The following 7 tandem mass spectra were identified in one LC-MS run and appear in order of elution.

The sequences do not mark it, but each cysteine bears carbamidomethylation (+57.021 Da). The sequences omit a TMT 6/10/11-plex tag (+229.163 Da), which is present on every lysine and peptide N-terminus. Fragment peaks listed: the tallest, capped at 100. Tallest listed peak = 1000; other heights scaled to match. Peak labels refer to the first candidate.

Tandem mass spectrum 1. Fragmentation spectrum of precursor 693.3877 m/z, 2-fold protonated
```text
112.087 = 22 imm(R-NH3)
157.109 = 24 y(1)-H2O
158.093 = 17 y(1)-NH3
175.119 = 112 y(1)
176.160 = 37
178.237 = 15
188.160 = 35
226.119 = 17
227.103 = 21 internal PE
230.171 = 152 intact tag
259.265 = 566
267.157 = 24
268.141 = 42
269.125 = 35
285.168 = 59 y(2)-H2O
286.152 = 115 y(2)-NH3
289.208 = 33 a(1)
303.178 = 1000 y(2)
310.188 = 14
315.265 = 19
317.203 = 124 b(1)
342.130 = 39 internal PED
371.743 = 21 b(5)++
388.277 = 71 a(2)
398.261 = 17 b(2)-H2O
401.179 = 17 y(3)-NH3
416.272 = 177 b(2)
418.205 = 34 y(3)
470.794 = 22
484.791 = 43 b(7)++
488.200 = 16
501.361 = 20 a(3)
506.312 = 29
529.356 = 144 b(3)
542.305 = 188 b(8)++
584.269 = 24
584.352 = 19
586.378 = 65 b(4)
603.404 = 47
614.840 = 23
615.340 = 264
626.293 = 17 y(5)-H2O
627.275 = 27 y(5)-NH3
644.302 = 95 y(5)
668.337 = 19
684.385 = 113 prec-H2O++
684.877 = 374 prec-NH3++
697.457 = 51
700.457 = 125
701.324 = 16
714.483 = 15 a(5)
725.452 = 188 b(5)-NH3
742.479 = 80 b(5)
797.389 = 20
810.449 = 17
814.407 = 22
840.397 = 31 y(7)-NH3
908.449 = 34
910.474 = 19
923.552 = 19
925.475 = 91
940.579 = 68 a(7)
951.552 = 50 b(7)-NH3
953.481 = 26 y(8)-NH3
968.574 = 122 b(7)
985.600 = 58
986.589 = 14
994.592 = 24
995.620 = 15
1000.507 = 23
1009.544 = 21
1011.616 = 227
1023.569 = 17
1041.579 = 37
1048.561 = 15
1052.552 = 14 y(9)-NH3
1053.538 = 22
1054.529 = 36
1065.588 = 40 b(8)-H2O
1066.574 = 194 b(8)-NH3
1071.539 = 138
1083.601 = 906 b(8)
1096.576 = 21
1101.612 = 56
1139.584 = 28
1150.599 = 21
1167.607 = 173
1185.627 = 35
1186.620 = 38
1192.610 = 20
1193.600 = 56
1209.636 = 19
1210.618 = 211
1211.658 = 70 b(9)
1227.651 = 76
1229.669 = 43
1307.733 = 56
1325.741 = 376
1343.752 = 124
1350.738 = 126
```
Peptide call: SVIGRPEDQR
Reliability: almost certain
Competing matches: nothing close
Calculated mass: 1384.7626 Da
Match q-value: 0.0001
Protein match: Large ribosomal subunit protein uL30 (rpmD, P19947)

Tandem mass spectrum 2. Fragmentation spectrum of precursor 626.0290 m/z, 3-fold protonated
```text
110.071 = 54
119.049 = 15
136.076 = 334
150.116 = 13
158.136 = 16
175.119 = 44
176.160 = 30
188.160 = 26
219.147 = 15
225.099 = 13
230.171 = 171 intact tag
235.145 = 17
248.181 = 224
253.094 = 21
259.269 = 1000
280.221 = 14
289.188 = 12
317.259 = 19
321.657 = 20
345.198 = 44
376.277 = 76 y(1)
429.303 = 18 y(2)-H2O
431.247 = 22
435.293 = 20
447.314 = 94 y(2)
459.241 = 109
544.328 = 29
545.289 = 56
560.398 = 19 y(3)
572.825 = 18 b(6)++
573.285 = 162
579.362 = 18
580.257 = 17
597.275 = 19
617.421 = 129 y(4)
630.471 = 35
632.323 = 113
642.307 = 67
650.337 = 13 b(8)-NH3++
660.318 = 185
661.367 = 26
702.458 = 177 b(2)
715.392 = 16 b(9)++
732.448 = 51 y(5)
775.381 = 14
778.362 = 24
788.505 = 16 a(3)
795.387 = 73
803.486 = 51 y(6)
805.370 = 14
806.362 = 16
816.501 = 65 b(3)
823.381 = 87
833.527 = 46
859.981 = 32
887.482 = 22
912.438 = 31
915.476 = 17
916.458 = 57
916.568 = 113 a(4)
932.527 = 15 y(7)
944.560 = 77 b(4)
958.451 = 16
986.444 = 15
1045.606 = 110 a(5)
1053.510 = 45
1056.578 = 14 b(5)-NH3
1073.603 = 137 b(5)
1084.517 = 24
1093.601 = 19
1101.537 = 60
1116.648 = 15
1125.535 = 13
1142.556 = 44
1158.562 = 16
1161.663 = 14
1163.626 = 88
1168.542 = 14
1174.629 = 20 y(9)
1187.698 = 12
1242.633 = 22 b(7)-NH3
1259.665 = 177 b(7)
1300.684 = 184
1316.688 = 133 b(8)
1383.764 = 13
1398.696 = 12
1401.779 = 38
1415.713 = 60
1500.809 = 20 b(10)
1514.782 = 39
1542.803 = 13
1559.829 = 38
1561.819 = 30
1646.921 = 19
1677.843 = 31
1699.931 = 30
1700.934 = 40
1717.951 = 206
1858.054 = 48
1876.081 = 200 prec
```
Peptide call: KDNQEADGLAK
Reliability: almost certain
Competing matches: nothing close
Calculated mass: 1875.0670 Da
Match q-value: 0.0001
Protein match: Uncharacterized protein YpeP (ypeP, P54164)

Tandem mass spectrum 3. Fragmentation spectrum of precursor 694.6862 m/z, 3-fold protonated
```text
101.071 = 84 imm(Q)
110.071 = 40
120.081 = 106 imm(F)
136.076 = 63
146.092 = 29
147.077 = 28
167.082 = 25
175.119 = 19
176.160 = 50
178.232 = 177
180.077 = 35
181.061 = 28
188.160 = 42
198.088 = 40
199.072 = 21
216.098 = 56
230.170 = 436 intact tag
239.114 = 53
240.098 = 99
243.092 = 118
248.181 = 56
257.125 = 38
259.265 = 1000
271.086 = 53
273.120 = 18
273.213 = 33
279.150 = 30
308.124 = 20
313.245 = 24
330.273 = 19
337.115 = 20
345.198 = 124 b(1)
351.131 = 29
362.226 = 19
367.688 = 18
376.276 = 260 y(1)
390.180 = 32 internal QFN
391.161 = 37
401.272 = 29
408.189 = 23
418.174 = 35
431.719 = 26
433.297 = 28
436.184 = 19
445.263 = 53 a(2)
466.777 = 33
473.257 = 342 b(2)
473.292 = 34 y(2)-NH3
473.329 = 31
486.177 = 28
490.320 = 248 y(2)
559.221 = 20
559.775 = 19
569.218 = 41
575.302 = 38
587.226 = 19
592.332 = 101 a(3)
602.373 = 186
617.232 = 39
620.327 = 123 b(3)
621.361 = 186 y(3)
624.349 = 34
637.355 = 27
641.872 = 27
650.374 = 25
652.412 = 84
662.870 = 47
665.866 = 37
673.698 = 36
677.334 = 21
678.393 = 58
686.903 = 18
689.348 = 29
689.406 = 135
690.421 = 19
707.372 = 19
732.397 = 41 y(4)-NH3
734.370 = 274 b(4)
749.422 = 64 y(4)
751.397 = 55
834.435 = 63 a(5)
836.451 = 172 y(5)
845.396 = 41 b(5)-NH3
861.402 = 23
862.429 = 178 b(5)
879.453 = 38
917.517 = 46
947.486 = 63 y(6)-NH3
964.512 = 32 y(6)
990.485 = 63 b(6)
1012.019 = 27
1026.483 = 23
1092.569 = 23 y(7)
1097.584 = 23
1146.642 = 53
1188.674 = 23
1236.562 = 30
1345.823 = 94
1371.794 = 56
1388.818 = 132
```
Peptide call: DQFNQQQQSQMNK
Reliability: almost certain
Competing matches: nothing close
Calculated mass: 2081.0366 Da
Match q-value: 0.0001
Protein match: Spore coat protein F-like protein YhcQ (yhcQ, P54601)

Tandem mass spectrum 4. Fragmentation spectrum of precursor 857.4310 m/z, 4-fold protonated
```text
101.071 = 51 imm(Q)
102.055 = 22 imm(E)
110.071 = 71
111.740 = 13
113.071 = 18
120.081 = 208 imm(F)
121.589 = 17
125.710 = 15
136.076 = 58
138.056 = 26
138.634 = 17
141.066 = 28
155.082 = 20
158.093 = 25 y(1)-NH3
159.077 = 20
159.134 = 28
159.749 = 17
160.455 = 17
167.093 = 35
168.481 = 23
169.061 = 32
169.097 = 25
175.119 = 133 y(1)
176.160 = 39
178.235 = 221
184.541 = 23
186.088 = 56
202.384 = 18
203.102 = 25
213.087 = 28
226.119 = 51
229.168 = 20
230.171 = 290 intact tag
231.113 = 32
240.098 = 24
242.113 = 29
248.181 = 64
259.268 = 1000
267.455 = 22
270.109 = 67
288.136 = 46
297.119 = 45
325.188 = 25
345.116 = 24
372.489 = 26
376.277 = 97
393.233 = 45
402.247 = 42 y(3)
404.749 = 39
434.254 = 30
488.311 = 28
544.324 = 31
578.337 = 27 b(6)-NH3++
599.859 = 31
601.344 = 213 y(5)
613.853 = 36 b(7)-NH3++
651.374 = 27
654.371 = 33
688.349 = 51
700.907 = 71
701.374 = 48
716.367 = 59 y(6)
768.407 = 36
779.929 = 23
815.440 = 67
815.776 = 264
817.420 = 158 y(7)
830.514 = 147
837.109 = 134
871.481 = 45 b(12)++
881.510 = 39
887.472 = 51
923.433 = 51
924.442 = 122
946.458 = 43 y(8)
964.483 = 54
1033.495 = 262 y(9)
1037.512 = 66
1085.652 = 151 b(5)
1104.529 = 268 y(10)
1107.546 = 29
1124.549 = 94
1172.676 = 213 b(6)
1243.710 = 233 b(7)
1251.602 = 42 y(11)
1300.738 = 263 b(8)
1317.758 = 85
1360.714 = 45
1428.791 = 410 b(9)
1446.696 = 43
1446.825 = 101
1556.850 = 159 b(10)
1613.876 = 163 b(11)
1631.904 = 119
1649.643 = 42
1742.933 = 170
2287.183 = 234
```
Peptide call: KQNQQSAGQQGQFGTEFASETDAQQVR
Reliability: almost certain
Competing matches: nothing close
Calculated mass: 3425.6966 Da
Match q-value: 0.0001
Protein match: Small, acid-soluble spore protein gamma-type (sspE, P07784)

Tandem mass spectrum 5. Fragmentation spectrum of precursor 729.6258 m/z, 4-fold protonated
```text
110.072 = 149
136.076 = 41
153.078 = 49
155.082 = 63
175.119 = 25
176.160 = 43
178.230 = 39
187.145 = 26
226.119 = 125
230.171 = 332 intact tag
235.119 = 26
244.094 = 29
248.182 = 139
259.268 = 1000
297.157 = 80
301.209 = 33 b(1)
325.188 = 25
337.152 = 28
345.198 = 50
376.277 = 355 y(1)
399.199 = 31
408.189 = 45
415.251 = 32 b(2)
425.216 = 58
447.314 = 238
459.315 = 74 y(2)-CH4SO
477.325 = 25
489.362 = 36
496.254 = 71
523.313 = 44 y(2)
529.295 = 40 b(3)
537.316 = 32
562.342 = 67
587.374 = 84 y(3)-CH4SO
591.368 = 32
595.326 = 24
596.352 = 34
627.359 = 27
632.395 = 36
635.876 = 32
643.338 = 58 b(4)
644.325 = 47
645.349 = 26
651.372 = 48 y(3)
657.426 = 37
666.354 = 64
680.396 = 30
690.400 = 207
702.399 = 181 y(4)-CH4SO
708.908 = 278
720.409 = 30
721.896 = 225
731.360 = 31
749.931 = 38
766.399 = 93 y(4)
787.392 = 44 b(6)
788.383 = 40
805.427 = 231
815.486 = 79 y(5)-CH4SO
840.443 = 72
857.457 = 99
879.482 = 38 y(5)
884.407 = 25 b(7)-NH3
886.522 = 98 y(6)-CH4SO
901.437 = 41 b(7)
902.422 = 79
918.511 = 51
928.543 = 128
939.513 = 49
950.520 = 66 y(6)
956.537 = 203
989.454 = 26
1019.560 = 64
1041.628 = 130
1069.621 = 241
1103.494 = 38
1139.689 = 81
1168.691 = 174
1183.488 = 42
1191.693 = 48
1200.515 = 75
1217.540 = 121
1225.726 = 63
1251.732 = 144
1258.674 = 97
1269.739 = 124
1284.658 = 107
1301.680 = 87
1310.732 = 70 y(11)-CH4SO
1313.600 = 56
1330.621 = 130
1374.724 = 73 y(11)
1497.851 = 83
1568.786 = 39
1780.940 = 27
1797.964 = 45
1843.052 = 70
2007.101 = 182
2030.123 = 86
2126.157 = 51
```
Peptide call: ANNNSGNSNNLLVPGAAQAIDQM(+15.99)K
Reliability: highly likely
Competing matches: nothing close
Calculated mass: 2914.4973 Da
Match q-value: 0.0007
Protein match: Small, acid-soluble spore protein A (sspA, P04831)

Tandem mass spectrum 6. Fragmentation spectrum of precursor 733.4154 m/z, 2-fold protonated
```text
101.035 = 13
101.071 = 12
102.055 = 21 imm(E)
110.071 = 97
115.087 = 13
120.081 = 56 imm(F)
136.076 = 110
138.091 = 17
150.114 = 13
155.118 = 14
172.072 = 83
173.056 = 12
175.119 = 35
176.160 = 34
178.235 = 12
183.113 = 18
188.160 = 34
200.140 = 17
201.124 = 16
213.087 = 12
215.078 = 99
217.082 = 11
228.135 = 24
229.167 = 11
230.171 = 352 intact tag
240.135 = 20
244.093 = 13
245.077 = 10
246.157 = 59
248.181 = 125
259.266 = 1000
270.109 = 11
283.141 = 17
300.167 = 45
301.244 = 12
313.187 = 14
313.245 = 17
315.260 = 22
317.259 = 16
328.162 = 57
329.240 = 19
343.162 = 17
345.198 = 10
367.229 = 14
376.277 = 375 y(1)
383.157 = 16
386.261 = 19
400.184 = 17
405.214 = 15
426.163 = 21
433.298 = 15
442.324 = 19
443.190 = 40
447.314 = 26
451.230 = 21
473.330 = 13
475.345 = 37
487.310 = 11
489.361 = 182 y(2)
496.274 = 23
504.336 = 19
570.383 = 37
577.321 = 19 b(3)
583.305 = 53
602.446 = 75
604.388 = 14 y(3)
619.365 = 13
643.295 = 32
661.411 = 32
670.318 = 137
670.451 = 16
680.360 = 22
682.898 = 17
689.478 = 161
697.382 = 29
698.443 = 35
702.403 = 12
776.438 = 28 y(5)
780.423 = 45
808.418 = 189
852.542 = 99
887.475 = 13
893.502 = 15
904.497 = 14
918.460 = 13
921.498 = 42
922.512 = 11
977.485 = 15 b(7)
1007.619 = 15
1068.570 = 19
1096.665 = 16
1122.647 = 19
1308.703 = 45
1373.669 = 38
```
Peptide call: FAEIGDDLK
Reliability: highly likely
Competing matches: nothing close
Calculated mass: 1464.8230 Da
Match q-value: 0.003
Protein match: Threonine--tRNA ligase 1 (thrS, P18255)

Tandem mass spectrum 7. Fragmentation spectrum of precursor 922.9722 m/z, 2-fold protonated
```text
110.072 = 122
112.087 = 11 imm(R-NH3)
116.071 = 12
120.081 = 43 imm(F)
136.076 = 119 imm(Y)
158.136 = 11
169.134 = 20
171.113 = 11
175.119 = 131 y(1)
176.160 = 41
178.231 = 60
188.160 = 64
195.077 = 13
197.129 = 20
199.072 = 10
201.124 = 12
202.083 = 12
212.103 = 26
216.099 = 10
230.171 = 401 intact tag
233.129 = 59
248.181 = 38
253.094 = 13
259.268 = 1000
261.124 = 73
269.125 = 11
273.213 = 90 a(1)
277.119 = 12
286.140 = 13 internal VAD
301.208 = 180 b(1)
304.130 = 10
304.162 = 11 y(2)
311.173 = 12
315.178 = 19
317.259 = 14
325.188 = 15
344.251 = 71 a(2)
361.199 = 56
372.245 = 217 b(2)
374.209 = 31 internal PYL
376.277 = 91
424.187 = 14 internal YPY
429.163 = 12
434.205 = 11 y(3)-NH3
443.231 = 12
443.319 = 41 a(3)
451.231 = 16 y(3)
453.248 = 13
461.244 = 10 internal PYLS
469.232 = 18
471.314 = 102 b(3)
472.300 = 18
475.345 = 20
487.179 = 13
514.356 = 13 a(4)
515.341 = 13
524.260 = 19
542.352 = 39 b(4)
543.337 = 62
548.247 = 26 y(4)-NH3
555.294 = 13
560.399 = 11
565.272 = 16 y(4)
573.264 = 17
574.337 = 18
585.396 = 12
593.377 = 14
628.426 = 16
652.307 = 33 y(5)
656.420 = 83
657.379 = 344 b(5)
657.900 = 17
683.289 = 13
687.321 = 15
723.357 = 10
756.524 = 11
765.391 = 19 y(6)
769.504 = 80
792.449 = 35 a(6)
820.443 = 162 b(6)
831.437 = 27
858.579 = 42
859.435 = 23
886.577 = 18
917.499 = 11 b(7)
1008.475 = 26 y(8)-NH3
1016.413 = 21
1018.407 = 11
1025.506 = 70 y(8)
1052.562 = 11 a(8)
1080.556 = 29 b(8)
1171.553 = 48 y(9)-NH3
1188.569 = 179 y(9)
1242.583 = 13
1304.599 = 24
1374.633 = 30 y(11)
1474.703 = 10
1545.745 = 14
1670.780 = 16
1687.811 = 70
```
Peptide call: AAVADYPYLSNFER
Reliability: almost certain
Competing matches: nothing close
Calculated mass: 1843.9308 Da
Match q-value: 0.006
Protein match: Cephalosporin-C deacetylase (cah, P94388)

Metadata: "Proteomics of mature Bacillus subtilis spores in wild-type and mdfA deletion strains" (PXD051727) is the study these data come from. Material from Bacillus subtilis PY79 was analysed. The study asks how metabolic differentiation during sporulation, which depends on the mdfA (yjbA) gene, affects the proteome of mature Bacillus subtilis spores. Wild-type and mdfA deletion spores were labelled with two TMT10plex tags (129C and 130N), combined, and split into eight high-pH reversed-phase fractions. Spores lysed in 8 M urea, reduced with TCEP, alkylated with chloroacetamide, digested with LysC and trypsin, C18 desalted, TMT10plex labelled, high-pH reversed-phase fractionated into 8 fractions; nano-UPLC C18 with Orbitrap Fusion Lumos HCD data-dependent acquisition. Experimental condition: strain: PY79; material: mature spores; extract: high pH reversed-phase peptide fraction; fraction: 3. Digestion of the proteins employed trypsin.